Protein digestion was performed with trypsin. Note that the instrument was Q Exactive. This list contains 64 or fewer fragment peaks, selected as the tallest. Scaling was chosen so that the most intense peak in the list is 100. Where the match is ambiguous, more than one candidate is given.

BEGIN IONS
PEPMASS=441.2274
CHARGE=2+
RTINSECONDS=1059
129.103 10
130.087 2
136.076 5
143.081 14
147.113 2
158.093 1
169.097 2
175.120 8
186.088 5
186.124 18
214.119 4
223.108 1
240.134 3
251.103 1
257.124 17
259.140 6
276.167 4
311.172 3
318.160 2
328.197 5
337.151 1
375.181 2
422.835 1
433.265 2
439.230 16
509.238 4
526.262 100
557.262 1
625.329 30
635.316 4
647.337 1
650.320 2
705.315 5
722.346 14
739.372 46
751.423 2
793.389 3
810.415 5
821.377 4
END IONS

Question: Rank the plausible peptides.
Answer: AANVSYTR
ID confidence: 0.99

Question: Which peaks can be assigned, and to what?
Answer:
| m/z | ion |
|---|---|
| 175.120 | y1 |
| 276.167 | y2 |
| 439.230 | y3 |
| 526.262 | y4 |
| 625.329 | y5 |
| 739.372 | y6 |
| 810.415 | y7 |
| 143.081 | b2 |
| 257.124 | b3 |
| 158.093 | y1-NH3 |
| 259.140 | y2-NH3 |
| 509.238 | y4-NH3 |
| 722.346 | y6-NH3 |
| 793.389 | y7-NH3 |
| 186.088 | int(AN) |
| 186.124 | int(NV-CO) |
| 214.119 | int(NV) |
| 223.108 | int(SY-CO) |
| 251.103 | int(SY) |
| 136.076 | imm. Y |

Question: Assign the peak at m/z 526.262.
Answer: m/z 526.262 = y4; the last 4 residues (SYTR), charge 1+.

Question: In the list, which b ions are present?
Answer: b2 and b3.

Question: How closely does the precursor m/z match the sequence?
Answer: With a calculated m/z of 441.2274, the error comes to 0.0 ppm.

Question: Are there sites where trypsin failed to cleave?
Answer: Count: 0.